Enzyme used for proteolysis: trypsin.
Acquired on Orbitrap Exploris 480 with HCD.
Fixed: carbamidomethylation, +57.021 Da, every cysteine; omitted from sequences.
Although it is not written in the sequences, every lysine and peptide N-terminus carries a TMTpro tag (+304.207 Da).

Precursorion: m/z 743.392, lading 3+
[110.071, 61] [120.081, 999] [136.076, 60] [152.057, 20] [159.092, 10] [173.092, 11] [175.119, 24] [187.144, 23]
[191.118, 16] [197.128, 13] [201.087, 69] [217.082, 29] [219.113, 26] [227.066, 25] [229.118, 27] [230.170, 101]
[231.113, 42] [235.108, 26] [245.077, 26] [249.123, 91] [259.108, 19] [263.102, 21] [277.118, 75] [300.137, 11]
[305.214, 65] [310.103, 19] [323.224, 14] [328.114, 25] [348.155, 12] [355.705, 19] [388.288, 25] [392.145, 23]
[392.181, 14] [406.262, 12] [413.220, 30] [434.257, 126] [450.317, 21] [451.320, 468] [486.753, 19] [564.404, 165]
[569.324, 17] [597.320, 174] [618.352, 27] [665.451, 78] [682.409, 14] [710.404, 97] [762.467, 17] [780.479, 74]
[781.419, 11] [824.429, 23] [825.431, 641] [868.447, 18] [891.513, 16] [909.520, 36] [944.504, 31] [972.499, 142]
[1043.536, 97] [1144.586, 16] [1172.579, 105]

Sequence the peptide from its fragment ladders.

A precursor at m/z 743.392 with charge 3+ means a neutral mass of 2227.154 Da.

From a start of water plus a proton (19.018), the y ions read from the C-terminal end:
y1 451.320: +432.302 = K(+304.21)
y2 564.404: +113.084 = L/I
y3 665.451: +101.047 = T
y4 780.479: +115.028 = D
y5 909.520: +129.041 = E
Gap from the last y ion to MH+: 1318.64 = residues left unassigned

b ladder as read from the N-terminus, with a proton (1.007) as the base:
b1 434.257: +433.250 = E with the terminal +304.21
b2 597.320: +163.063 = Y
b3 710.404: +113.084 = L/I
b4 825.431: +115.027 = D
b5 972.499: +147.068 = F
b6 1043.536: +71.037 = A
b7 1172.579: +129.043 = E

Joining the ladders at b 1172.579 and y 909.520: 147.07 = F

Result: EYLDFAEFEDTLK, 2227.155 Da (calculated). Note that the steps do not separate L from I.

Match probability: 0.99
Annotation:
120.081  immonium F
136.076  immonium Y
173.092  internal AE-CO
191.118  internal FA-CO
201.087  internal AE
217.082  internal DT
219.113  internal FA
227.066  internal ED-H2O
229.118  internal LD
235.108  internal DF-CO
245.077  internal ED
249.123  internal EF-CO
259.108  internal EF-H2O
263.102  internal DF
277.118  internal EF
305.214  intact tag
348.155  internal FAE
392.145  internal FED
392.181  internal YLD
406.262  a1
434.257  b1
451.320  y1
564.404  y2
569.324  a2
597.320  b2
665.451  y3
682.409  a3
710.404  b3
762.467  y4-H2O
780.479  y4
825.431  b4
891.513  y5-H2O
909.520  y5
944.504  a5
972.499  b5
1043.536  b6
1144.586  a7
1172.579  b7